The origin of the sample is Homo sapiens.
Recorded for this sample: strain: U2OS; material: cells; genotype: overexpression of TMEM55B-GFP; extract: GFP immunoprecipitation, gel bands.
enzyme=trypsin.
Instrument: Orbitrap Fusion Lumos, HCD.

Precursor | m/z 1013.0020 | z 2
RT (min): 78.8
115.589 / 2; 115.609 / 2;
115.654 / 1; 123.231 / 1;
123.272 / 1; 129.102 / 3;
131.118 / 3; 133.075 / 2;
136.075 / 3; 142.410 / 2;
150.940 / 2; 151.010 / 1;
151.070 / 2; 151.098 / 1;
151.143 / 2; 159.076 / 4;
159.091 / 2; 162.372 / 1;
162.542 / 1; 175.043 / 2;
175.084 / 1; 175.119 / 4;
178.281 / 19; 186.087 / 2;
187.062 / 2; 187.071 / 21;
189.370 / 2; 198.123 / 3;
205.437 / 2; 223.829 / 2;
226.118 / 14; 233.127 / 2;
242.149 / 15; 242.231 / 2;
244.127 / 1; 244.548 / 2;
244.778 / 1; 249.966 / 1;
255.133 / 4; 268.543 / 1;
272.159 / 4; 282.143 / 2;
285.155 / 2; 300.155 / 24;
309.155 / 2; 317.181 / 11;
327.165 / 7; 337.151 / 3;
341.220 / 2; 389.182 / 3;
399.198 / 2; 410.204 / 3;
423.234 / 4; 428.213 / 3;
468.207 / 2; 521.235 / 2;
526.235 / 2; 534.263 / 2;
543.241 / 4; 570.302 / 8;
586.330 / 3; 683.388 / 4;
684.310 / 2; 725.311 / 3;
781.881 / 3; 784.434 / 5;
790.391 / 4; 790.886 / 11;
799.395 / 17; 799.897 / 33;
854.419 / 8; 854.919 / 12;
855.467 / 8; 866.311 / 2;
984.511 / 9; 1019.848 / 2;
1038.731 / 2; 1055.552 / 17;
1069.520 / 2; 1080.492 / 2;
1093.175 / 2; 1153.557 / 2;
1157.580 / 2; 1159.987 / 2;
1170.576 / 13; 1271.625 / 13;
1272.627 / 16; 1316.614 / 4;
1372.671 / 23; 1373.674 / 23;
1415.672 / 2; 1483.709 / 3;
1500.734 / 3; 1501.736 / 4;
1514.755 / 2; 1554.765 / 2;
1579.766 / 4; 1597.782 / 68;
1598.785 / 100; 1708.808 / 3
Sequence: DALQPQTTDAEATIFFTR (0.99)
Modified residues: none; Chemical formula: C89H137N23O31; Calculated monoisotopic mass: 2023.9851 Da; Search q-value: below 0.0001; Organism: Homo sapiens; Residues whose order the peaks leave open: D1-A2, F16-T17
What each peak is:
- a2, 159.076
- y1, 175.119
- b2, 187.071
- QP-CO internal, 198.123
- QP internal, 226.118
- LQ internal, 242.149
- a3, 272.159
- b3-H2O, 282.143
- b3, 300.155
- PQT-H2O internal, 309.155
- PQT internal, 327.165
- b4-H2O, 410.204
- y3, 423.234
- b4, 428.213
- PQTTD internal, 543.241
- y4, 570.302
- y5, 683.388
- y6, 784.434
- y14-H2O²⁺, 790.391
- y14-NH3²⁺, 790.886
- y14²⁺, 799.395
- y15-H2O²⁺, 854.419
- y15-NH3²⁺, 854.919
- y7, 855.467
- y8, 984.511
- y9, 1055.552
- y10-NH3, 1153.557
- y10, 1170.576
- y11, 1271.625
- y11+i, 1272.627
- y12, 1372.671
- y12+i, 1373.674
- y13-NH3, 1483.709
- y13, 1500.734
- y13+i, 1501.736
- y14-H2O, 1579.766
- y14, 1597.782
- y14+i, 1598.785
- y15-NH3, 1708.808